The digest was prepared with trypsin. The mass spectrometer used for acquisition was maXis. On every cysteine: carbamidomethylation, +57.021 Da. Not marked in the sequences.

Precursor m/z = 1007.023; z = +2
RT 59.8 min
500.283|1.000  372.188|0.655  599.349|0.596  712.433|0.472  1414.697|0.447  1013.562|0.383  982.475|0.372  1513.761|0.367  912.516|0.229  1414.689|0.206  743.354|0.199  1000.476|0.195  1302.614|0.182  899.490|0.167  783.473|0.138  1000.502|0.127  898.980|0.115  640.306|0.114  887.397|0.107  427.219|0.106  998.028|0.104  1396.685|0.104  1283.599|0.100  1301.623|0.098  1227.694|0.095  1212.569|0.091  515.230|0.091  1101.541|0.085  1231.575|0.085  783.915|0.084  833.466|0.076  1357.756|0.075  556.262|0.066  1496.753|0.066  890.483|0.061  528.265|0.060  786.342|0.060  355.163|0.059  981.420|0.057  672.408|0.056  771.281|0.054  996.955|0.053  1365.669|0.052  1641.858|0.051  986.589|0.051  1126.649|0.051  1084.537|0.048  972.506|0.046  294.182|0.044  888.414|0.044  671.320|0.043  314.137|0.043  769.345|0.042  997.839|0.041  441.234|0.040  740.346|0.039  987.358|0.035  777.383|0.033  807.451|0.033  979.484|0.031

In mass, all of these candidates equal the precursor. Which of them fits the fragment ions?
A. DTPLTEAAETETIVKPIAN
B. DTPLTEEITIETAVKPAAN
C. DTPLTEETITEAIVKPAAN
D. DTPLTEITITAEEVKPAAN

C, namely DTPLTEETITEAIVKPAAN. Tally of matched b and y ions: 4 for A, 14 for B, 21 for C and 10 for D.

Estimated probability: 99%
Marked peaks: 372.19 is y4; 500.28 is y5; 599.35 is y6; 712.43 is y7; 783.47 is y8; 912.52 is y9; 1013.56 is y10; 1126.65 is y11; 1227.69 is y12; 898.98 is y17 2+; 314.14 is b3; 427.22 is b4; 528.27 is b5; 786.34 is b7; 887.40 is b8; 1000.48 is b9; 1101.54 is b10; 1301.62 is b12; 1414.70 is b13; 1513.76 is b14; 1641.86 is b15; 355.16 is y4-NH3; 890.48 is y17-NH3 2+; 982.48 is b9-H2O; 1212.57 is b11-H2O; 1283.60 is b12-H2O; 1396.69 is b13-H2O; 998.03 is parent-H2O 2+; 441.23 is PLTE internal